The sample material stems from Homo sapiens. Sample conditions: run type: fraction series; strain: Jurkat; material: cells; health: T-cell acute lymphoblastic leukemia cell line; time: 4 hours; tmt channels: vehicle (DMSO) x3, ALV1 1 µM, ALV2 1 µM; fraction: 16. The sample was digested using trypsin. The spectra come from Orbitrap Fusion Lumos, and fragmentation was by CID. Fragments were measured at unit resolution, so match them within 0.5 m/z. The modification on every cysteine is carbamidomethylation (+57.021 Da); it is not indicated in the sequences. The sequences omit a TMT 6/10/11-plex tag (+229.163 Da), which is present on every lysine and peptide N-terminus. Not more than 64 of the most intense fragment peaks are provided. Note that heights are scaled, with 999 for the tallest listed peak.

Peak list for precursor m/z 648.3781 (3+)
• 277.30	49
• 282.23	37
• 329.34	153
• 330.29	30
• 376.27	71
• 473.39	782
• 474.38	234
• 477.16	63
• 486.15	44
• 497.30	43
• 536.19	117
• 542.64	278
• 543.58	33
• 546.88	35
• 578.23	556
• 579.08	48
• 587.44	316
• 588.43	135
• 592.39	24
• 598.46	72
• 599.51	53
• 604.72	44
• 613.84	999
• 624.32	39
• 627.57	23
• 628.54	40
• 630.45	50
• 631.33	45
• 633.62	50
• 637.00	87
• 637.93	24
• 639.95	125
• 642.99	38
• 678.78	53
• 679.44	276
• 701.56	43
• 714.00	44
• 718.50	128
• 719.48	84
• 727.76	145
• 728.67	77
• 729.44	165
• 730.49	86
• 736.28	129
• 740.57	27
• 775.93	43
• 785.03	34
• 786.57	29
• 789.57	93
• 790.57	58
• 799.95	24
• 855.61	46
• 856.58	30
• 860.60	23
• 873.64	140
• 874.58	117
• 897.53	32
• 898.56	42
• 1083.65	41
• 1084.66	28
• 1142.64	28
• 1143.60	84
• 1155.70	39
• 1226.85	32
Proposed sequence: VPGFVGSPLAAMNPK
Reliability: 99%
Modified residues: only the fixed ones; Molecular formula: C84[13C]8H149N19[15N]2O22S; Monoisotopic mass: 1942.1116 Da; Bonds covered: 11 of 14; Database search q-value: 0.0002; Taxon: Homo sapiens; Neutral mass: 1942.112 Da; Residues whose order the peaks leave open: P2-F4, P8-L9
Annotation: b1 (329.34), y1 (376.27), y2 (473.39), y2 13C (474.38), y8++ (536.19), b9++ (542.64), b10++ (578.23), y3 (587.44), y3 13C (588.43), b11++ (613.84), b4 (630.45), y4 (718.50), b5 (729.44), b5 13C (730.49), b13++ (736.28), b6 (786.57), y5 (789.57), y5 13C (790.57), b7-H2O (855.61), b7-H2O 13C (856.58), y6 (860.60), b7 (873.64), b9 (1083.65), b9 13C (1084.66)